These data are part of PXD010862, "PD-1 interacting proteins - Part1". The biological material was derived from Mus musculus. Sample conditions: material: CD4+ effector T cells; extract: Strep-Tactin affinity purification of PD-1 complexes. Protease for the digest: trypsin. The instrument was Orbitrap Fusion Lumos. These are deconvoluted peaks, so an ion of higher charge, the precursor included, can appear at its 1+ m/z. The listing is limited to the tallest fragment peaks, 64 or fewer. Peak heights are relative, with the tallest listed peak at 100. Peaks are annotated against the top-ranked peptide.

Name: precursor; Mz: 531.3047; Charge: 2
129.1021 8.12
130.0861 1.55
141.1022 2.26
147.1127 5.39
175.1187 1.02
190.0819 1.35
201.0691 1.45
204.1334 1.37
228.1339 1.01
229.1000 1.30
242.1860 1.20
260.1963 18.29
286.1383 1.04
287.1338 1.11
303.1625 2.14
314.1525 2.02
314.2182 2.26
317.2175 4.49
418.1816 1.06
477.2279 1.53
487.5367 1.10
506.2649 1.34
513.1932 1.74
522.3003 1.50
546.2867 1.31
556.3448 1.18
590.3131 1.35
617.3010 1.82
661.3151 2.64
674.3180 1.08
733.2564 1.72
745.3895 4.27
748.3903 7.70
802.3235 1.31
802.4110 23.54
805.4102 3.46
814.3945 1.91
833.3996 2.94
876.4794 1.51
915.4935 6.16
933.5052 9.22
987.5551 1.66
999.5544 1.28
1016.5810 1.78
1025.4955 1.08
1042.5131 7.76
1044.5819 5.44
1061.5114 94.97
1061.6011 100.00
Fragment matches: 147.1127 = y1 +K, 260.1963 = y2 +L, 506.2649 = y4 +MD, 748.3903 = y6 +LE, 933.5052 = y7 +K[Carbamidomethyl], 314.2182 = b2 +KK[Carbamidomethyl], 556.3448 = b4 +LE, 802.4110 = b6 +MD, 915.4935 = b7 +L, 129.1021 = y1-H2O, 130.0861 = y1-NH3, 242.1860 = y2-H2O, 617.3010 = y5-H2O, 522.3003 = p-H2O++, 1061.6011 = p
Possible identities:
* KK[Carbamidomethyl]LEMDLK	60%
* [Carbamidomethyl]-KKLEMDLK	5%
Same sequence; the site is what is uncertain.
Measured neutral mass: 1060.595 Da